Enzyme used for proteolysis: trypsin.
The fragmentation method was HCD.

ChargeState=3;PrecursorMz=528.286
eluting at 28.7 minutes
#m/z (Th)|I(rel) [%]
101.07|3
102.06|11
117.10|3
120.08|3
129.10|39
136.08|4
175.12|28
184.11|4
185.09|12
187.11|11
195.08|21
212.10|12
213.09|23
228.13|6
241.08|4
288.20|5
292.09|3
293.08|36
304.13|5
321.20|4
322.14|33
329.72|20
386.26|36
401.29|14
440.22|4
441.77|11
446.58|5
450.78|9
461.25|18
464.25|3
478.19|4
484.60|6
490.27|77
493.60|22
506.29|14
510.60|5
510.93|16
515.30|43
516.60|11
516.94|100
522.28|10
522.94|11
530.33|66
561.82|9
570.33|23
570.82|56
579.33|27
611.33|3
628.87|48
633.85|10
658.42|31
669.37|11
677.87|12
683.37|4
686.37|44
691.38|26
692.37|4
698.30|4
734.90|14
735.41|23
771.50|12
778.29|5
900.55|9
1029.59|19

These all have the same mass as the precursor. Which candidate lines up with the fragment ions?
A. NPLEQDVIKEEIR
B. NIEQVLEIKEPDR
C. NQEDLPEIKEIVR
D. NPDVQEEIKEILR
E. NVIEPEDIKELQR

NPDVQEEIKEILR (D).

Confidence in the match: 99%
Fragment ions: y1 +R = 175.12; y2 +L = 288.20; y3 +I = 401.29; y4 +E = 530.33; y5 +K = 658.42; y5^2+ = 329.72; y6 +I = 771.50; y6^2+ = 386.26; y7 +E = 900.55; y7^2+ = 450.78; y8 +E = 1029.59; y8^2+ = 515.30; y9^2+ +Q = 579.33; y10^2+ +V = 628.87; y11^2+ +D = 686.37; y12^2+ +P = 734.90; y12^3+ = 490.27; b2 +NP = 212.10; y5-NH3^2+ = 321.20; y7-H2O^2+ = 441.77; y8-H2O^2+ = 506.29; y9-H2O^2+ = 570.33; y9-NH3^2+ = 570.82; y11-NH3^2+ = 677.87; b2-NH3 = 195.08; a2 = 184.11; precursor-H2O^3+ = 522.28; internal PD-CO = 185.09; internal PD = 213.09; internal VQ = 228.13; internal PDVQ = 440.22; internal PDVQEE = 698.30; immonium Q = 101.07; immonium E = 102.06